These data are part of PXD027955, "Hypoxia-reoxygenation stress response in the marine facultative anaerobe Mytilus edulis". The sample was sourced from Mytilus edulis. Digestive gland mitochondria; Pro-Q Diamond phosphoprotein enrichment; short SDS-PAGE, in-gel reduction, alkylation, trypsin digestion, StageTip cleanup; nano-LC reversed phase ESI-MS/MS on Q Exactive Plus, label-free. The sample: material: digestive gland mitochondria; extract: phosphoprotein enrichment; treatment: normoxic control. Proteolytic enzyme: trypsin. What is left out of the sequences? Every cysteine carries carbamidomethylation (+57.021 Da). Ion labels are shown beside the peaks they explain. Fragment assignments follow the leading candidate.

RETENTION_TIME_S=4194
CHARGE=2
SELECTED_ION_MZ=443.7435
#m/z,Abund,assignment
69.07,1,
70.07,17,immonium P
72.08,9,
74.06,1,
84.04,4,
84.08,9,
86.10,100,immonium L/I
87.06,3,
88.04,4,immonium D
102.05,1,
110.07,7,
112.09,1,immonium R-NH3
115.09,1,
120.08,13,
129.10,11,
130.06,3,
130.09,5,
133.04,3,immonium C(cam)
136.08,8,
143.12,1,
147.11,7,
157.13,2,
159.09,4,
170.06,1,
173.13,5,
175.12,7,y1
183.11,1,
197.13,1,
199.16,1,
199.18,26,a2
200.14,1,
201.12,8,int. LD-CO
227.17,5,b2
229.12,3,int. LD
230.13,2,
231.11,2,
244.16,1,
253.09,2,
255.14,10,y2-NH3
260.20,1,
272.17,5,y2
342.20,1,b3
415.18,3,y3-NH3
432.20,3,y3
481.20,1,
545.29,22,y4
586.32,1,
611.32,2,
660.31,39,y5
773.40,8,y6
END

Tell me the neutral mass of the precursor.
885.472 Da, from (m/z − 1.00728) × 2.

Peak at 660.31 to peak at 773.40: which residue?
A residue mass of 113.08, that of leucine or isoleucine (L/I), matches the observed gap of 113.09.

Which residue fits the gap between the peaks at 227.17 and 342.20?
For a gap of 115.03, the match is aspartate (D), with residue mass 115.03.

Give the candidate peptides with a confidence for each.
#1 LLDLCPR, confident, 99%

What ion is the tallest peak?
The ion observed at m/z 86.10 is immonium L/I. It represents the immonium ion of leucine or isoleucine.

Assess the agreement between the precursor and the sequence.
Error in ppm: -2.0 (calculated m/z 443.7444).

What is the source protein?
PI4KA (MEDL_48710, A0A8S3TXU0), residues 33 to 39; number of other genes with the same peptide: 1.

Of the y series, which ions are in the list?
y1, y2, y3, y4, y5 and y6.